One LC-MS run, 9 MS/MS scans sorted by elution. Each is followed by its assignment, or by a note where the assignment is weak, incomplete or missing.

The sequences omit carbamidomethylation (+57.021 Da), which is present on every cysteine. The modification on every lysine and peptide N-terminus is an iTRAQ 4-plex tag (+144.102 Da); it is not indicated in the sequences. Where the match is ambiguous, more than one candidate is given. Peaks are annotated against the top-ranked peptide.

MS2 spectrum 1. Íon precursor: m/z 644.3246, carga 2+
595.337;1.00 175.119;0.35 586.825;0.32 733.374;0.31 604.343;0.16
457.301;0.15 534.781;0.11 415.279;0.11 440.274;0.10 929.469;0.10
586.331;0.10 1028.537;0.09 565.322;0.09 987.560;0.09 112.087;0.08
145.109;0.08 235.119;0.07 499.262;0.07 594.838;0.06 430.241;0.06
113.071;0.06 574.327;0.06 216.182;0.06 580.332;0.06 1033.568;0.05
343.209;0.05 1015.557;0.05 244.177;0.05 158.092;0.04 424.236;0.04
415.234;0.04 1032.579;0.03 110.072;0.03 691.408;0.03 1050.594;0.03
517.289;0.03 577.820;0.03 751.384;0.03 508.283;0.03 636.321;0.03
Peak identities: [(110.072, "Imm-H"), (112.087, "Imm-R-17"), (145.109, "intact tag"), (158.092, "y1-17"), (175.119, "y1"), (216.182, "a1"), (235.119, "int. PH"), (244.177, "b1"), (343.209, "y3"), (424.236, "b7-98^2"), (430.241, "y4"), (440.274, "b3-17"), (457.301, "b3"), (499.262, "y5-98"), (508.283, "b9-98^2"), (595.337, "p-98^2"), (636.321, "y6-98"), (691.408, "b5"), (733.374, "y7-98"), (1015.557, "b9-98")]
Top hit: VGRPHS[Phospho]SPAR
Match confidence: 75%
Not ruled out: VGRPHSS[Phospho]PAR, 20%

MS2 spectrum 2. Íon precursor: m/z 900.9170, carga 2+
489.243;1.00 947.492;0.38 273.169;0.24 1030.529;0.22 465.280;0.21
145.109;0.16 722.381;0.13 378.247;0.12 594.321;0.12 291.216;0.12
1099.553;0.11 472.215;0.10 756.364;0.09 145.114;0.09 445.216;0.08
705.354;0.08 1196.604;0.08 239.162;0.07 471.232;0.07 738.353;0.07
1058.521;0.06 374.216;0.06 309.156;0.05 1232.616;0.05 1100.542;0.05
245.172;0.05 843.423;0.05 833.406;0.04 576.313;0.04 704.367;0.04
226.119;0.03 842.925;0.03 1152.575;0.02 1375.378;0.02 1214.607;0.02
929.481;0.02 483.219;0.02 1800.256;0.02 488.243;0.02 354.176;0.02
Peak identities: [(145.109, "intact tag"), (226.119, "int. PQ"), (245.172, "a1"), (273.169, "b1"), (291.216, "y1"), (354.176, "int. PQQ"), (374.216, "b2"), (378.247, "y2"), (465.280, "y3"), (471.232, "b3-18"), (472.215, "b3-17"), (483.219, "int. PQQE"), (489.243, "b3"), (576.313, "y4-18"), (594.321, "y4"), (704.367, "y5-18"), (705.354, "y5-17"), (722.381, "y5"), (756.364, "b6-98"), (833.406, "y6-17"), (929.481, "y7-18"), (947.492, "y7"), (1030.529, "y8-98"), (1214.607, "y10-98")]
Top hit: QTDPST[Phospho]PQQESSK
Match confidence: 85%
Not ruled out: QTDPS[Phospho]TPQQESSK, 15%
Bonds covered: 9 of 12
Residues the ladder does not order: P4-T6, P7-Q8

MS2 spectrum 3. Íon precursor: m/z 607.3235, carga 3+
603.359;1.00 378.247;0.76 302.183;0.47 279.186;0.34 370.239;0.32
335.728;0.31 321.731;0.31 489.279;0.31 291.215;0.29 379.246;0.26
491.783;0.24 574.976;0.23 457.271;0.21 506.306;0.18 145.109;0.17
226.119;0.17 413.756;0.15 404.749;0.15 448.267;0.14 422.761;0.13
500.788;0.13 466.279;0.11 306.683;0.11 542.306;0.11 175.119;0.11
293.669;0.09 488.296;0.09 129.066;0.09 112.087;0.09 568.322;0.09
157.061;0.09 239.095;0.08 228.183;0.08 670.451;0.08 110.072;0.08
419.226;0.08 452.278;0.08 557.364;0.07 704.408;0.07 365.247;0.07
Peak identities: [(145.109, "intact tag"), (226.119, "int. PQ"), (279.186, "b3-98^2"), (291.215, "y1"), (293.669, "y4-17^2"), (302.183, "y4^2"), (335.728, "b4-98^2"), (378.247, "y2"), (379.246, "b5-98^2"), (419.226, "b5-18^2"), (422.761, "b6-98^2"), (466.279, "b7-98^2"), (488.296, "y3-18"), (489.279, "y3-17"), (506.306, "y3"), (557.364, "b3-98"), (603.359, "y4"), (670.451, "b4-98"), (704.408, "y5")]
Top hit: KAS[Phospho]LSSSSTPQSK
Match confidence: 98%
Not ruled out: n/a
Bonds covered: 5 of 12
Residues the ladder does not order: K1-S8

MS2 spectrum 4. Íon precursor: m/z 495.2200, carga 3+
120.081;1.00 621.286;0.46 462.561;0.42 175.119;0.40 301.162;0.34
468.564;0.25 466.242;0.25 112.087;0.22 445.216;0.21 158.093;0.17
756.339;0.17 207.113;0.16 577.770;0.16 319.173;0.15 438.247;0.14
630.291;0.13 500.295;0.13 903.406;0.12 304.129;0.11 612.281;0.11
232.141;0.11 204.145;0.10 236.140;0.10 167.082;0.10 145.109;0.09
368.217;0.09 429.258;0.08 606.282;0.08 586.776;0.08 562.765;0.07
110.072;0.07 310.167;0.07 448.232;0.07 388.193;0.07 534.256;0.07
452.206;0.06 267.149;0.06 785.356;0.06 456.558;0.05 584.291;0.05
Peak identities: [(112.087, "Imm-R-17"), (120.081, "Imm-F"), (145.109, "intact tag"), (158.093, "y1-17"), (175.119, "y1"), (204.145, "a1"), (232.141, "b1"), (301.162, "b2-18"), (319.173, "b2"), (388.193, "y4-98"), (438.247, "a3"), (445.216, "y5-98"), (448.232, "b3-18"), (462.561, "p-98^3"), (466.242, "b3"), (534.256, "b9-18^2"), (562.765, "b10-18^2"), (577.770, "y11-98^2"), (606.282, "b11-98^2"), (785.356, "b6")]
Top hit: SSFFGDRGSGS[Phospho]R
Match confidence: 60%
Not ruled out: SSFFGDRGS[Phospho]GSR, 40%

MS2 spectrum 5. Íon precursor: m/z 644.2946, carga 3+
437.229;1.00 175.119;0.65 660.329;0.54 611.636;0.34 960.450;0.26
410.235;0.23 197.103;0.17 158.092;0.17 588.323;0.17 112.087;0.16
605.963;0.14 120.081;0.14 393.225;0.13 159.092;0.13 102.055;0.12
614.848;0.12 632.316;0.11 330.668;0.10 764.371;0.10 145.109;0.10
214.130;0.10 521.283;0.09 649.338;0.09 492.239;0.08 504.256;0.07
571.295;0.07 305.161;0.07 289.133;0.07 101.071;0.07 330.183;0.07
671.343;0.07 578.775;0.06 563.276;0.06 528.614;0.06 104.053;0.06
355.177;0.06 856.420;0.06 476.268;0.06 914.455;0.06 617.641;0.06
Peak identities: [(104.053, "Imm-M"), (112.087, "Imm-R-17"), (145.109, "intact tag"), (158.092, "y1-17"), (159.092, "Imm-W"), (175.119, "y1"), (214.130, "int. GR"), (289.133, "y2-17"), (330.668, "y5^2"), (355.177, "int. PAW"), (437.229, "y7^2"), (492.239, "y3"), (563.276, "y4"), (571.295, "b4-17"), (588.323, "b4"), (611.636, "p-98^3"), (660.329, "y5"), (764.371, "b13-98^2"), (856.420, "y7-17"), (960.450, "b8-98")]
Top hit: ARTDS[Phospho]TSDGRPAWMR
Match confidence: 65%
Not ruled out: ARTDST[Phospho]SDGRPAWMR, 15%; ARTDSTS[Phospho]DGRPAWMR, 15%

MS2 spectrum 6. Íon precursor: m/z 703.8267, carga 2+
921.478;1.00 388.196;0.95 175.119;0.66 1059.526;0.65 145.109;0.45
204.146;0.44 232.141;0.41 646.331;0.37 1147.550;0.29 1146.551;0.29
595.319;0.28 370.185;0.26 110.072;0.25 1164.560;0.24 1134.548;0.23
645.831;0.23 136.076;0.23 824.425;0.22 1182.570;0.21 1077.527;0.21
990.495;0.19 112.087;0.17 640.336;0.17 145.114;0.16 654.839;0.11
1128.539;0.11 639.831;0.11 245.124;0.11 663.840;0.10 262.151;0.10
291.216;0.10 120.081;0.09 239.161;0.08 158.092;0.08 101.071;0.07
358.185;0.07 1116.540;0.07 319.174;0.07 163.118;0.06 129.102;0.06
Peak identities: [(101.071, "Imm-Q"), (112.087, "Imm-R-17"), (136.076, "Imm-Y"), (145.109, "intact tag"), (158.092, "y1-17"), (175.119, "y1"), (204.146, "a1"), (232.141, "b1"), (245.124, "y2-17"), (262.151, "y2"), (319.174, "b2"), (388.196, "b3-98"), (595.319, "y5"), (654.839, "p-98^2"), (824.425, "y7"), (921.478, "y8"), (990.495, "y9-98"), (1077.527, "y10-98"), (1134.548, "b10-98")]
Top hit: SSS[Phospho]PTQYGLSR
Match confidence: 99%
Not ruled out: n/a
Bonds covered: 7 of 10
Residues the ladder does not order: T5-Q6, Y7-L9

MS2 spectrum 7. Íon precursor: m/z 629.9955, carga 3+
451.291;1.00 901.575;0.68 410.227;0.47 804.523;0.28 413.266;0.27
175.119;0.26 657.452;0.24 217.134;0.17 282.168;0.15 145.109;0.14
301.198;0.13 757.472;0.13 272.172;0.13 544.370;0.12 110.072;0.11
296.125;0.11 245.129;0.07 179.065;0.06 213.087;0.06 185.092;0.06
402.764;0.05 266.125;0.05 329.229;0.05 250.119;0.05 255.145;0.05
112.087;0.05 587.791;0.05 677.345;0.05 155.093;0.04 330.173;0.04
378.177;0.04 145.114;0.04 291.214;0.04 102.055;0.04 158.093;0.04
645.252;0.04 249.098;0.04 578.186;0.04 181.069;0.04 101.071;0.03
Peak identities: [(101.071, "Imm-Q"), (110.072, "Imm-H"), (112.087, "Imm-R-17"), (145.109, "intact tag"), (158.093, "y1-17"), (175.119, "y1"), (185.092, "int. PD-28"), (213.087, "int. PD"), (217.134, "int. PF-28"), (245.129, "int. PF"), (255.145, "y2-17"), (272.172, "y2"), (282.168, "b1"), (329.229, "y4^2"), (402.764, "y5^2"), (410.227, "b2"), (451.291, "y6^2"), (544.370, "y3"), (578.186, "int. PS[Phospho]TPD"), (657.452, "y4"), (677.345, "b5-98"), (804.523, "y5"), (901.575, "y6")]
Top hit: HQPS[Phospho]TPDPFLKPR
Match confidence: 50%
Not ruled out: HQPST[Phospho]PDPFLKPR, 50%

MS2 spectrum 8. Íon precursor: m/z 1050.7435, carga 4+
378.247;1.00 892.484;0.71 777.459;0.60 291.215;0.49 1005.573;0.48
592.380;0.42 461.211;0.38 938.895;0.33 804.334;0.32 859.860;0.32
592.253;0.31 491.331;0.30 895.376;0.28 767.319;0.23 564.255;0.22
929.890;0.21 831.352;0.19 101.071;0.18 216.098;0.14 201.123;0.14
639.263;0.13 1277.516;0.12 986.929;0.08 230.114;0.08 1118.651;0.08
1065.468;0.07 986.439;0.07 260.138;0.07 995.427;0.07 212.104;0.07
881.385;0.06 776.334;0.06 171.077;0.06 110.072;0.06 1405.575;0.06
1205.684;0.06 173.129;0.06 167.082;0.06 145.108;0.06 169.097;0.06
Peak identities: [(101.071, "Imm-Q"), (145.108, "intact tag"), (173.129, "int. SL-28"), (201.123, "int. SL"), (212.104, "int. QT-18"), (216.098, "int. SQ"), (230.114, "int. QT"), (260.138, "b1"), (291.215, "y1"), (378.247, "y2"), (461.211, "b3"), (491.331, "y3"), (564.255, "a4"), (592.253, "b4"), (592.380, "y4"), (639.263, "b10^2"), (767.319, "b12^2"), (776.334, "a6"), (777.459, "y6"), (804.334, "b6"), (831.352, "b13^2"), (859.860, "b14^2"), (892.484, "y7"), (895.376, "b15^2"), (929.890, "b16-18^2"), (938.895, "b16^2"), (986.439, "b17-18^2"), (986.929, "b17-17^2"), (995.427, "b17^2"), (1005.573, "y8"), (1065.468, "b19-18^2"), (1118.651, "y9"), (1205.684, "y10"), (1277.516, "b10"), (1405.575, "b11")]
Top hit: DSNMPDSRDDQQQGASLGTSQDNSQTSSLIDGQTLSK
Match confidence: 99%
Not ruled out: n/a
Bonds covered: 21 of 36
Residues the ladder does not order: S2-N3, P5-D6, S7-D10, G18-S27, G32-Q33

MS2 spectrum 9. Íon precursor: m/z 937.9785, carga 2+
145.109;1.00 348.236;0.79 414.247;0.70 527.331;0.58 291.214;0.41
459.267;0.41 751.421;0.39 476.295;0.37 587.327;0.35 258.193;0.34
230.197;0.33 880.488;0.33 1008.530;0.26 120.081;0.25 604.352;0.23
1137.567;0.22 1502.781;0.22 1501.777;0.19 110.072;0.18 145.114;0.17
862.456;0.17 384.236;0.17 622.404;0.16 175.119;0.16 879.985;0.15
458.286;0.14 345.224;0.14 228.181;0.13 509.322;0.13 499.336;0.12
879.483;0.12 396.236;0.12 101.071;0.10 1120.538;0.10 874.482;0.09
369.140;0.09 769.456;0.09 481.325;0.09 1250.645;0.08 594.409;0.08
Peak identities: [(101.071, "Imm-Q"), (120.081, "Imm-F"), (145.109, "intact tag"), (230.197, "a1"), (258.193, "b1"), (291.214, "y1"), (345.224, "b2"), (348.236, "y2"), (414.247, "b3-98"), (458.286, "y3-18"), (459.267, "y3-17"), (476.295, "y3"), (527.331, "b4-98"), (587.327, "y4-17"), (604.352, "y4"), (751.421, "y5"), (769.456, "b6-98"), (862.456, "y6-17"), (879.483, "y6"), (1008.530, "y7"), (1120.538, "y8-17"), (1137.567, "y8"), (1250.645, "y9")]
Top hit: ISS[Phospho]LLEEQFQQGK
Match confidence: 98%
Not ruled out: n/a
Bonds covered: 11 of 12
Residues the ladder does not order: S3-L4

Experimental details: Sample organism: Mus musculus. Conditions of this sample: material: primary astrocytes; extract: singly phosphorylated peptides; fraction: 2. The peptides result from digestion with trypsin. MS used: Q Exactive.